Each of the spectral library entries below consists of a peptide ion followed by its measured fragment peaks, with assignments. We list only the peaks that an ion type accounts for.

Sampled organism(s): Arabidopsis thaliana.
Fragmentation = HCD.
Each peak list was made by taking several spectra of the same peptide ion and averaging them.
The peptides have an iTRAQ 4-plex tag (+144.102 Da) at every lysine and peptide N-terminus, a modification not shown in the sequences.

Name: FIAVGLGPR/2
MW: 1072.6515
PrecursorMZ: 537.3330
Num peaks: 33
127.087 12 int GP-CO
143.118 10 int AV-CO
145.108 100 tag ion
155.081 9 int GP
157.109 5 y1-H2O
157.134 5 int IA-CO
158.092 26 y1-NH3
171.113 9 int AV
175.119 47 y1
185.129 7 int IA
228.134 18 int AVG
255.145 59 y2-NH3
264.184 24 a1
272.172 11 y2
292.178 66 b1
312.167 89 y3-NH3
329.194 14 y3
341.219 10 int IAVG
377.267 6 a2
405.263 33 b2
425.251 14 y4-NH3
442.278 8 y4
448.305 5 a3
476.299 43 b3
482.272 18 y5-NH3
499.299 44 y5
575.370 6 b4
581.340 5 y6-NH3
598.367 29 y6
632.389 14 b5
652.374 5 y7-NH3
669.404 70 y7
782.489 64 y8
Confidence: 0.99

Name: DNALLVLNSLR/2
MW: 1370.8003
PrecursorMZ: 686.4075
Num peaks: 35
145.109 19 tag ion
158.092 29 y1-NH3
173.128 13 int SL-CO
175.119 82 y1
185.164 12 int LV-CO
201.124 10 int SL
202.082 10 int NS
213.159 14 int LV
227.176 10 int LL
228.135 9 int LN
260.136 94 b1
271.176 15 y2-NH3
288.203 10 y2
297.154 12 int LNS-H2O
299.170 10 int NAL
315.167 15 int LNS
346.183 18 a2
357.152 17 b2-NH3
358.207 9 y3-NH3
374.179 100 b2
375.236 9 y3
417.221 77 a3
472.251 15 y4-NH3
489.279 11 y4
530.304 21 a4
558.300 73 b4
602.359 25 y5
643.385 13 a5
671.384 33 b5
701.429 38 y6
770.451 13 b6
814.514 44 y7
927.597 22 y8
998.638 11 y9
1112.667 17 y10
Confidence: 0.99